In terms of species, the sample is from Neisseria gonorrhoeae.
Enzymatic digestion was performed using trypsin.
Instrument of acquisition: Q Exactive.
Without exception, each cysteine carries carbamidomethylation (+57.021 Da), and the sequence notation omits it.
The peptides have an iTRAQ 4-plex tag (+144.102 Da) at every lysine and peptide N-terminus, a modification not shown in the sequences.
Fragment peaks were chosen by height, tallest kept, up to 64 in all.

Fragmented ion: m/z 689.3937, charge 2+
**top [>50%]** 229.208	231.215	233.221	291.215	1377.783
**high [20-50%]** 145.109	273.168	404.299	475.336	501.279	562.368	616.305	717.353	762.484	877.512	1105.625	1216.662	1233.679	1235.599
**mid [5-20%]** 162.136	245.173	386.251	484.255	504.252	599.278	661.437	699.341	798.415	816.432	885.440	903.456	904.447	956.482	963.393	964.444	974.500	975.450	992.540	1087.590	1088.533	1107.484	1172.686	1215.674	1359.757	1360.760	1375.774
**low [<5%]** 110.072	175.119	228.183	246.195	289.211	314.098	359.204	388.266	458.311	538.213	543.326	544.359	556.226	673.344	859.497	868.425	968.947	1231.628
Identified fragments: y(1) +K 291.215 | y(2) +I 404.299 | y(3) +A 475.336 | y(4) +S 562.368 | y(5) +V 661.437 | y(6) +T 762.484 | y(7) +D 877.512 | y(8) +D 992.540 | y(9) +L 1105.625 | b(1) +Q 273.168 | b(2) +L 386.251 | b(3) +D 501.279 | b(4) +D 616.305 | b(5) +T 717.353 | b(7) +VS 903.456 | b(8) +A 974.500 | y(3)-NH3 458.311 | y(4)-H2O 544.359 | y(7)-H2O 859.497 | b(3)-NH3 484.255 | b(4)-NH3 599.278 | b(5)-H2O 699.341 | b(6)-H2O 798.415 | b(7)-H2O 885.440 | b(8)-H2O 956.482 | a(1) 245.173 | precursor 1377.783 | tag ion 145.109
Putative peptide: QLDDTVSAIK
Reliability: secure, 99%
Other contenders: -
Modified residues: only the fixed ones; Formula: C54[13C]6H104N14[15N]2O20; Monoisotopic mass: 1376.7755 Da; Precursor error: -1.9 ppm; Explained intensity: 59%; Order not shown by the fragments: none